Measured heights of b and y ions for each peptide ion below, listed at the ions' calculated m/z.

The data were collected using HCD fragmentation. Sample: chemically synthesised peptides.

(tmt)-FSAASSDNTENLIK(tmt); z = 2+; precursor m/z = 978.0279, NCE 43
    mass=376.276;height=999 "y1"
    mass=377.239;height=569 "b1"
    mass=464.271;height=669 "b2"
    mass=489.360;height=350 "y2"
    mass=535.308;height=619 "b3"
    mass=602.444;height=130 "y3"
    mass=606.345;height=549 "b4"
    mass=675.359;height=70 "y10++"
    mass=693.377;height=270 "b5"
    mass=716.487;height=130 "y4"
    mass=780.409;height=70 "b6"
    mass=845.529;height=30 "y5"
    mass=895.436;height=380 "b7"
    mass=946.577;height=50 "y6"
    mass=1009.479;height=180 "b8"
    mass=1060.620;height=50 "y7"
    mass=1110.526;height=70 "b9"
    mass=1239.569;height=80 "b10"
    mass=1353.612;height=110 "b11"
    mass=1466.696;height=20 "b12"

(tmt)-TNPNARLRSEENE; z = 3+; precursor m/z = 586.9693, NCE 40
    mass=148.060;height=190 "y1"
    mass=262.103;height=80 "y2"
    mass=331.218;height=160 "b1"
    mass=442.251;height=140 "b6++"
    mass=445.261;height=999 "b2"
    mass=498.793;height=30 "b7++"
    mass=552.276;height=40 "y9++"
    mass=656.357;height=130 "b4"
    mass=657.823;height=120 "y11++"
    mass=714.845;height=140 "y12++"
    mass=727.394;height=330 "b5"
    mass=749.402;height=80 "b11++"
    mass=876.406;height=120 "y7"

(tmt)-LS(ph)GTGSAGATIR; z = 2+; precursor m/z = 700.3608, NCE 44
    mass=175.119;height=999 "y1"
    mass=288.203;height=170 "y2"
    mass=343.254;height=350 "b1"
    mass=389.251;height=50 "y3"
    mass=460.288;height=30 "y4"
    mass=510.253;height=30 "b2"
    mass=517.309;height=80 "y5"
    mass=567.274;height=30 "b3"
    mass=588.346;height=110 "y6"
    mass=732.400;height=180 "y8"
    mass=833.448;height=40 "y9"
    mass=890.469;height=150 "y10"

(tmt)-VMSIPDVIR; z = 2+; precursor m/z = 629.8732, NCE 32
    mass=175.119;height=500 "y1"
    mass=288.203;height=30 "y2"
    mass=329.239;height=340 "b1"
    mass=387.271;height=999 "y3"
    mass=460.279;height=150 "b2"
    mass=547.311;height=290 "b3"
    mass=599.351;height=160 "y5"
    mass=660.395;height=519 "b4"
    mass=712.435;height=50 "y6"
    mass=757.448;height=10 "b5"
    mass=799.467;height=170 "y7"
    mass=872.475;height=929 "b6"
    mass=930.508;height=480 "y8"
    mass=971.543;height=260 "b7"
    mass=1084.627;height=160 "b8"

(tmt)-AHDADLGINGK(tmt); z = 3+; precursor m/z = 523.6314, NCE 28
    mass=274.174;height=50 "y3++"
    mass=277.150;height=50 "b3++"
    mass=312.669;height=60 "b4++"
    mass=330.716;height=20 "y4++"
    mass=370.182;height=529 "b5++"
    mass=376.276;height=40 "y1"
    mass=415.768;height=20 "y6++"
    mass=426.724;height=140 "b6++"
    mass=433.297;height=280 "y2"
    mass=438.266;height=20 "b2"
    mass=455.235;height=999 "b7++"
    mass=511.777;height=60 "b8++"
    mass=547.340;height=619 "y3"
    mass=553.293;height=20 "b3"
    mass=568.799;height=50 "b9++"
    mass=597.309;height=10 "b10++"
    mass=624.330;height=20 "b4"
    mass=660.424;height=50 "y4"
    mass=717.446;height=130 "y5"
    mass=739.357;height=100 "b5"
    mass=830.530;height=10 "y6"
    mass=852.441;height=40 "b6"
    mass=909.463;height=150 "b7"
    mass=1022.547;height=20 "b8"

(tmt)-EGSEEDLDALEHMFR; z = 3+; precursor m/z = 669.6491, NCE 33
    mass=175.119;height=130 "y1"
    mass=295.647;height=160 "y4++"
    mass=322.187;height=80 "y2"
    mass=359.213;height=120 "b1"
    mass=360.168;height=30 "y5++"
    mass=416.234;height=50 "b2"
    mass=416.710;height=70 "y6++"
    mass=452.229;height=150 "y7++"
    mass=453.228;height=190 "y3"
    mass=503.266;height=140 "b3"
    mass=509.742;height=70 "y8++"
    mass=566.284;height=60 "y9++"
    mass=590.287;height=430 "y4"
    mass=632.309;height=410 "b4"
    mass=719.329;height=470 "y5"
    mass=761.352;height=280 "b5"
    mass=832.413;height=270 "y6"
    mass=876.378;height=999 "b6"
    mass=903.451;height=240 "y7"
    mass=989.462;height=50 "b7"
    mass=1018.477;height=360 "y8"
    mass=1104.489;height=290 "b8"
    mass=1131.562;height=70 "y9"
    mass=1175.526;height=180 "b9"
    mass=1288.611;height=20 "b10"
    mass=1417.653;height=50 "b11"

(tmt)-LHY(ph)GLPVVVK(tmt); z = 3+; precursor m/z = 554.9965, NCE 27
    mass=287.710;height=20 "y3++"
    mass=362.175;height=20 "b3++"
    mass=376.276;height=280 "y1"
    mass=385.771;height=999 "y5++"
    mass=390.686;height=240 "b4++"
    mass=442.313;height=20 "y6++"
    mass=447.228;height=789 "b5++"
    mass=475.344;height=539 "y2"
    mass=480.313;height=30 "b2"
    mass=495.754;height=170 "b6++"
    mass=545.288;height=559 "b7++"
    mass=574.413;height=539 "y3"
    mass=594.823;height=180 "b8++"
    mass=644.357;height=20 "b9++"
    mass=673.481;height=80 "y4"
    mass=770.534;height=140 "y5"
    mass=780.364;height=20 "b4"
    mass=893.448;height=320 "b5"
    mass=1089.570;height=10 "b7"

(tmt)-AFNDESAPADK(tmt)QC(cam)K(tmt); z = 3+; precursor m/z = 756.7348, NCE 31
    mass=301.207;height=143 "b1"
    mass=376.276;height=48 "y1"
    mass=448.276;height=48 "b2"
    mass=511.315;height=999 "y4++"
    mass=536.306;height=48 "y2"
    mass=568.829;height=48 "y5++"
    mass=652.873;height=380 "y7++"
    mass=664.365;height=48 "y3"
    mass=677.346;height=285 "b4"
    mass=688.392;height=95 "y8++"
    mass=731.908;height=143 "y9++"
    mass=796.429;height=333 "y10++"
    mass=802.920;height=95 "b11++"
    mass=806.388;height=95 "b5"
    mass=853.943;height=48 "y11++"
    mass=866.949;height=48 "b12++"
    mass=893.420;height=95 "b6"
    mass=910.964;height=95 "y12++"
    mass=964.457;height=190 "b7"
    mass=984.498;height=190 "y13++"
    mass=1247.574;height=285 "b10"
    mass=1304.740;height=48 "y7"

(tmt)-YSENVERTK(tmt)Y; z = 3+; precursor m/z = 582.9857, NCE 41
    mass=182.081;height=37 "y1"
    mass=393.234;height=325 "b1"
    mass=398.748;height=237 "y4++"
    mass=463.269;height=37 "y5++"
    mass=480.266;height=337 "b2"
    mass=512.803;height=25 "y6++"
    mass=539.339;height=350 "y2"
    mass=554.285;height=112 "b7++"
    mass=569.825;height=212 "y7++"
    mass=604.809;height=25 "b8++"
    mass=609.308;height=687 "b3"
    mass=634.346;height=50 "y8++"
    mass=640.387;height=500 "y3"
    mass=677.862;height=275 "y9++"
    mass=723.351;height=999 "b4"
    mass=822.419;height=187 "b5"
    mass=925.530;height=25 "y5"
    mass=951.462;height=162 "b6"
    mass=1138.642;height=25 "y7"
    mass=1208.611;height=37 "b8"
    mass=1354.716;height=50 "y9"

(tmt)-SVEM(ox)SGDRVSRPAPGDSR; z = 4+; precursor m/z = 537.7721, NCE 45
    mass=175.119;height=190 "y1"
    mass=262.151;height=999 "y2"
    mass=266.130;height=40 "y5++"
    mass=317.202;height=160 "b1"
    mass=377.178;height=20 "y3"
    mass=399.886;height=40 "y11+++"
    mass=416.271;height=270 "b2"
    mass=428.225;height=10 "y8++"
    mass=434.199;height=40 "y4"
    mass=457.236;height=60 "y13+++"
    mass=471.741;height=30 "y9++"
    mass=486.247;height=30 "y14+++"
    mass=521.275;height=60 "y10++"
    mass=531.252;height=210 "y5"
    mass=545.313;height=240 "b3"
    mass=591.303;height=30 "b15+++"
    mass=602.289;height=60 "y6"
    mass=685.350;height=80 "y13++"
    mass=692.349;height=10 "b4"
    mass=699.342;height=180 "y7"